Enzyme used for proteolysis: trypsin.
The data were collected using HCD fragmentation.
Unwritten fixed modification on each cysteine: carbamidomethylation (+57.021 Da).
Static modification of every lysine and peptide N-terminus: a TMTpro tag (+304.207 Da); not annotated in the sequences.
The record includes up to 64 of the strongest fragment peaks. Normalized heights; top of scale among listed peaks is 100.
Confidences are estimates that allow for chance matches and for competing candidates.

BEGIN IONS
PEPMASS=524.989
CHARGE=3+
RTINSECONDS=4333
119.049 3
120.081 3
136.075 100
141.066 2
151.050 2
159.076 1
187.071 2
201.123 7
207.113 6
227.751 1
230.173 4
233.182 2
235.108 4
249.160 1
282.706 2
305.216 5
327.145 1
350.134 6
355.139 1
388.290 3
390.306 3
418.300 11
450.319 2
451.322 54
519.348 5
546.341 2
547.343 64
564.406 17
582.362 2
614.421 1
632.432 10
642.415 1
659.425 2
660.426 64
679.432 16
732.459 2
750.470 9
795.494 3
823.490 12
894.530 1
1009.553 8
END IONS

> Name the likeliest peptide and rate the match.
  LEIYADLK, 0.99

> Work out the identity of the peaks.
136.075 is immonium Y | 159.076 is internal-AD-CO | 187.071 is internal-AD | 207.113 is internal-YA-CO | 235.108 is internal-YA | 282.706 is y(2)++ | 305.216 is intact tag | 350.134 is internal-YAD | 390.306 is a(1)+ | 418.300 is b(1)+ | 451.322 is y(1)+ | 519.348 is a(2)+ | 547.343 is b(2)+ | 564.406 is y(2)+ | 632.432 is a(3)+ | 642.415 is b(3)-H2O+ | 660.426 is b(3)+ | 679.432 is y(3)+ | 732.459 is y(4)-H2O+ | 750.470 is y(4)+ | 795.494 is a(4)+ | 823.490 is b(4)+ | 894.530 is b(5)+ | 1009.553 is b(6)+

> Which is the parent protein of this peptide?
Protein strawberry notch homolog 1 (SBNO1, A3KN83), residues 1244 to 1251.

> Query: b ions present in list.
b1, b2, b3, b4, b5 and b6.

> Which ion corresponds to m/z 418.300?
mz=418.300; ion=b(1)+; description=the first residue (L), charge 1+